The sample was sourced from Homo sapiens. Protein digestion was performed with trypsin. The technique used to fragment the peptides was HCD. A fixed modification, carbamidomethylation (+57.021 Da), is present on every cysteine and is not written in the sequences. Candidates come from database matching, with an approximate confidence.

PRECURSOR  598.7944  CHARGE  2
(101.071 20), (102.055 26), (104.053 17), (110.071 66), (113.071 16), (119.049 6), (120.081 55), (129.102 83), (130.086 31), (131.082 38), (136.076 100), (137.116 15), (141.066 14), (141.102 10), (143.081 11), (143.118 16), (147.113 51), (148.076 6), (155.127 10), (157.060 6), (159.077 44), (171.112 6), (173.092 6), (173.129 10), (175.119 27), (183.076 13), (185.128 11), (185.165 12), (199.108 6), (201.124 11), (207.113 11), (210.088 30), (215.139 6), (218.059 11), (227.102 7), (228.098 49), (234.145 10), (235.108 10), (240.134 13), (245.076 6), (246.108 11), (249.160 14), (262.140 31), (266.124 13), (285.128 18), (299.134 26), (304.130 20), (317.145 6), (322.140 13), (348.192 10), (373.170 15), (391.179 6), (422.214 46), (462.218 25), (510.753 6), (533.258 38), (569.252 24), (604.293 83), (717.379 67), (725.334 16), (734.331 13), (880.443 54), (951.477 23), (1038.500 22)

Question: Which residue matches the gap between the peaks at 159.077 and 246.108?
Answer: Here the gap is 87.031, a match for serine (S) with its residue mass of 87.032.

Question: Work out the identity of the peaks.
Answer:
* 136.076 = immonium Y
* 604.293 = y6
* 129.102 = y1-H2O
* 717.379 = y7
* 880.443 = y8
* 147.113 = y1
* 228.098 = b3-H2O
* 159.077 = b2
* 131.082 = a2
* 533.258 = y5
* 130.086 = y1-NH3
* 262.140 = y2
* 102.055 = immonium E
* 299.134 = b4-H2O
* 462.218 = y4
* 951.477 = y9
* 1038.500 = y10
* 304.130 = internal SAY-H2O
* 373.170 = y3-H2O
* 141.066 = b2-H2O
* 322.140 = internal SAY
* 185.128 = internal LA
* 143.081 = internal AA
* 207.113 = internal AY-CO
* 246.108 = b3
* 235.108 = internal AY
* 348.192 = internal AYL
* 317.145 = b4
* 391.179 = y3
* 510.753 = y10-H2O++
* 245.076 = internal ED

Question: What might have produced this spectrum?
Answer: ASSAYLAAAEDK
Match confidence: 99%

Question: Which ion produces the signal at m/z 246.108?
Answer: m/z 246.108, ion b3, the first 3 residues (ASS), charge 1+.

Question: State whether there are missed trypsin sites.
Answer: There are none.